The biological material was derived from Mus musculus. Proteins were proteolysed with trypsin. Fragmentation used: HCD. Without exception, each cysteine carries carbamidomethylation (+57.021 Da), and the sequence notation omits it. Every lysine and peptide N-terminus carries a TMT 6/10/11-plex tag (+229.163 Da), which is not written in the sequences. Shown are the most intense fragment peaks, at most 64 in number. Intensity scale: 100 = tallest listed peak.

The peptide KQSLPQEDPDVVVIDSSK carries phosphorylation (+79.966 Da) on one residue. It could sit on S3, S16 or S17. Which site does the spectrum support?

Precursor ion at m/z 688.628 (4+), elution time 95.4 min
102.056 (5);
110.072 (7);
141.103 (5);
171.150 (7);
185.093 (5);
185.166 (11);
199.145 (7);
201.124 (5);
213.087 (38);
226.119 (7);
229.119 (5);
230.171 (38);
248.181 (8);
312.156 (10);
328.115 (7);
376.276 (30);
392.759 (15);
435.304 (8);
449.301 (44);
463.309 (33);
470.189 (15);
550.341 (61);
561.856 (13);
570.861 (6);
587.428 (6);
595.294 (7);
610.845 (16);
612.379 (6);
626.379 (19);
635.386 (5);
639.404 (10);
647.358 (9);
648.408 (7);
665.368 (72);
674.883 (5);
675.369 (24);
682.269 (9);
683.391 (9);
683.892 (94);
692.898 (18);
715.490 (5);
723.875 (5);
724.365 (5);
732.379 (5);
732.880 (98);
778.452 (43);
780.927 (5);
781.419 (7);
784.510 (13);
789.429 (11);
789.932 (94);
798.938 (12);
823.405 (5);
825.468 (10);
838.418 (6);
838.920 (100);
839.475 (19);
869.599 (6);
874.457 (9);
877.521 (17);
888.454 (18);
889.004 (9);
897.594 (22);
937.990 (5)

When tested against y4 at 665.368, b8++ at 732.880 and b10++ at 838.920, the placement at S3 holds and the placement at S16 does not. Evidence: y4 at 665.368, b8++ at 732.880 and b10++ at 838.920. Fits S3. Does not fit S17. The site turns out to be S3: KQS(+79.97)LPQEDPDVVVIDSSK.

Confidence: 0.99
Interpreted peaks:
376.28 → y1
463.31 → y2
550.34 → y3
665.37 → y4
778.45 → y5
877.52 → y6
587.43 → b1
715.49 → b2
610.85 → b6++
675.37 → b7++
732.88 → b8++
838.92 → b10++
888.45 → b11++
937.99 → b12++
647.36 → y4-H2O
784.51 → b3-H3PO4
392.76 → b3-H3PO4++
897.59 → b4-H3PO4
449.30 → b4-H3PO4++
561.86 → b6-H3PO4++
626.38 → b7-H3PO4++
683.89 → b8-H3PO4++
723.88 → b8-H2O++
724.37 → b8-NH3++
789.93 → b10-H3PO4++
889.00 → b12-H3PO4++
171.15 → VV-CO internal
185.09 → DP-CO internal
199.15 → VV internal
201.12 → ID-CO internal
213.09 → DP internal
226.12 → PQ internal
229.12 → ID internal
312.16 → PDV internal
328.12 → DPD internal
470.19 → PQED internal
682.27 → PQEDPD internal
102.06 → immonium E
230.17 → whole tag